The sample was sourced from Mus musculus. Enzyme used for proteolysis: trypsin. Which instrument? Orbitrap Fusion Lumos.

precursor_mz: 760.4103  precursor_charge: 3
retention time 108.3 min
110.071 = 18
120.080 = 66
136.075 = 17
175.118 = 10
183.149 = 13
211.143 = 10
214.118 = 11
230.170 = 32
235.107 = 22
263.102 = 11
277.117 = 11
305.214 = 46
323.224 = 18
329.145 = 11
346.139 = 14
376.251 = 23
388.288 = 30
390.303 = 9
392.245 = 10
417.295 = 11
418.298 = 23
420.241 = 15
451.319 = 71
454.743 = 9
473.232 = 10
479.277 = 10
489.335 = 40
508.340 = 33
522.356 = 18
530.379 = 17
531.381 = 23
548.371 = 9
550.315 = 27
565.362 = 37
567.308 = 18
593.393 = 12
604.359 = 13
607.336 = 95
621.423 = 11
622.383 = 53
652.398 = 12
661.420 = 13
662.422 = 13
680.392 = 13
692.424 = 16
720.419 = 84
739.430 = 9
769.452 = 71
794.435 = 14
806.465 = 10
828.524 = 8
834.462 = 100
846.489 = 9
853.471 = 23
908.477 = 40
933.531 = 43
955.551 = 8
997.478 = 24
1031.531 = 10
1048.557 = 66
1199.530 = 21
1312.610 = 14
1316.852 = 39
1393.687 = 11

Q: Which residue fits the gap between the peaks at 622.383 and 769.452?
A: Spacing 147.069 -> phenylalanine (F), residue mass 147.068.

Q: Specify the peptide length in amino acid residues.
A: Its length is 16 residues.

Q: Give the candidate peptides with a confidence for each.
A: (+304.21)-SSAGLNVDFESVFGNK(+304.21)
Chance of being right: 0.99

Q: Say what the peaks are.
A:
  120.080 imm. F
  214.118 internal-NV
  235.107 internal-DF-CO
  263.102 internal-DF
  277.117 internal-FE
  305.214 cleaved tag
  329.145 internal-NVD
  392.245 b1
  451.319 y1
  479.277 b2
  550.315 b3
  565.362 y2
  607.336 b4
  622.383 y3
  692.424 a5
  720.419 b5
  769.452 y4
  806.465 a6
  834.462 b6
  933.531 b7
  955.551 y6
  1031.531 b8-NH3
  1048.557 b8
  1393.687 b11-H2O

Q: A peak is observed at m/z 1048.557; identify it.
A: That's b8 at m/z 1048.557, in other words the first 8 residues (SSAGLNVD), charge 1+.

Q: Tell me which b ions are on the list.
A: b1, b2, b3, b4, b5, b6, b7 and b8.

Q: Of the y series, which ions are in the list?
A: y1, y2, y3, y4 and y6.